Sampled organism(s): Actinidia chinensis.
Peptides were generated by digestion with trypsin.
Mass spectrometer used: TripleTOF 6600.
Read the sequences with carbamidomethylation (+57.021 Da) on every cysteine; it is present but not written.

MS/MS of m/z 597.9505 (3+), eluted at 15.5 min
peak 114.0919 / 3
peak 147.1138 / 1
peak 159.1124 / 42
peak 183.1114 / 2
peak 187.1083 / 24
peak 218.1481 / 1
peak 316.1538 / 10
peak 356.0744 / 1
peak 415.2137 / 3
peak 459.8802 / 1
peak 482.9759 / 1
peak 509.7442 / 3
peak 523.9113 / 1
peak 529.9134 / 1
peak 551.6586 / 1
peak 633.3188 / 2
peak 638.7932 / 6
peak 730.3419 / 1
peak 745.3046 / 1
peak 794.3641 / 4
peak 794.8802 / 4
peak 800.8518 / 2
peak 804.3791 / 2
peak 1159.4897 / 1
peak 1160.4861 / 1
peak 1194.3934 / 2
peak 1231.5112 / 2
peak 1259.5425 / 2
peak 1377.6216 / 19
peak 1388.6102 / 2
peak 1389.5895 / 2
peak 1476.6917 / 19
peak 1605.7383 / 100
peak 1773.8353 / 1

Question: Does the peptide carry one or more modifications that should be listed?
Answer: None.

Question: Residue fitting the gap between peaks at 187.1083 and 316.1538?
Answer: The separation is 129.0455, consistent with glutamate (E) at residue mass 129.0426.

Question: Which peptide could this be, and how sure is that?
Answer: SVEVTEENRDASQEAK
Match confidence: 99%
Alternative assignments: none close

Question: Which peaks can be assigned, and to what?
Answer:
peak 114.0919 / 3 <?>
peak 147.1138 / 1 <y1>
peak 159.1124 / 42 <a2>
peak 183.1114 / 2 <?>
peak 187.1083 / 24 <b2>
peak 218.1481 / 1 <y2>
peak 316.1538 / 10 <b3>
peak 356.0744 / 1 <?>
peak 415.2137 / 3 <b4>
peak 459.8802 / 1 <?>
peak 482.9759 / 1 <?>
peak 509.7442 / 3 <y9++>
peak 523.9113 / 1 <?>
peak 529.9134 / 1 <?>
peak 551.6586 / 1 <?>
peak 633.3188 / 2 <y6>
peak 638.7932 / 6 <y11++>
peak 730.3419 / 1 <y7-H2O>
peak 745.3046 / 1 <?>
peak 794.3641 / 4 <y14-H2O++>
peak 794.8802 / 4 <?>
peak 800.8518 / 2 <?>
peak 804.3791 / 2 <?>
peak 1159.4897 / 1 <?>
peak 1160.4861 / 1 <?>
peak 1194.3934 / 2 <?>
peak 1231.5112 / 2 <?>
peak 1259.5425 / 2 <y11-NH3>
peak 1377.6216 / 19 <y12>
peak 1388.6102 / 2 <?>
peak 1389.5895 / 2 <?>
peak 1476.6917 / 19 <y13>
peak 1605.7383 / 100 <y14>
peak 1773.8353 / 1 <?>

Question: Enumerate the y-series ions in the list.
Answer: y1, y2, y6, y9, y11, y12, y13 and y14.